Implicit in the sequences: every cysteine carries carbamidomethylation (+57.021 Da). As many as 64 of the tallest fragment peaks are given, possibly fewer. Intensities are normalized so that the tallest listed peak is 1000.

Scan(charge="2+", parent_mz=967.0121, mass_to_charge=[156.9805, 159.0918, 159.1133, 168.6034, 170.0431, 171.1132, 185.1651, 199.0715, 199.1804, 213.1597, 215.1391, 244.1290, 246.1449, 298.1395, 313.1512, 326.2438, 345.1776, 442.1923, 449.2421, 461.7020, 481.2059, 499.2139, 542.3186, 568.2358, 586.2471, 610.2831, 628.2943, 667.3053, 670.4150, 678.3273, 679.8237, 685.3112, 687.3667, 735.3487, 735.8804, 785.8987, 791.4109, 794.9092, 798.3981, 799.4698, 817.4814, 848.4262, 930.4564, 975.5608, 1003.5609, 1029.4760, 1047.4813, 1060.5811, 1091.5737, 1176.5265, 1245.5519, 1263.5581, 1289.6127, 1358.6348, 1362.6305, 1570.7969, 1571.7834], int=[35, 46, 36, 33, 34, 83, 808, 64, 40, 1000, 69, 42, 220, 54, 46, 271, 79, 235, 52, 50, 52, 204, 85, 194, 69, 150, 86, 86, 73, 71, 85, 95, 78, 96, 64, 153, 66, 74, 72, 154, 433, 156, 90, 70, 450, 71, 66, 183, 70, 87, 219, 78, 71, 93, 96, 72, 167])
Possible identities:
- VLITDKFWGPSGAESVIGG - 99%
Modified residues: none
Formula: C89H137N21O27
Monoisotopic mass: 1931.9993 Da
Error: +5.4 ppm
Intensity explained: 63%
Backbone bonds with an ion: 9 of 18
Protein's organism: Mus musculus
Precursor neutral mass: 1932.010 Da
Order not fixed by the main ion series: V1-L2, T4-D5, P10-S15, I17-G19
Ions assigned: 159.0918 [immonium W], 171.1132 [internal IG], 185.1651 [a2], 213.1597 [b2], 215.1391 [internal IT], 244.1290 [internal DK], 246.1449 [y3], 313.1512 [internal PSGA], 326.2438 [b3], 345.1776 [internal TDK], 442.1923 [internal PSGAE], 542.3186 [b5], 670.4150 [b6], 785.8987 [b15-H2O²⁺], 794.9092 [b15²⁺], 799.4698 [b7-H2O], 817.4814 [b7], 930.4564 [y11], 975.5608 [a8], 1003.5609 [b8], 1060.5811 [b9], 1570.7969 [b15-H2O], 1571.7834 [b15-NH3]

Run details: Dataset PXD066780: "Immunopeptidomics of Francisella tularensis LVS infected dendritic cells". The peptides were measured without protease digestion. Acquired on Q Exactive.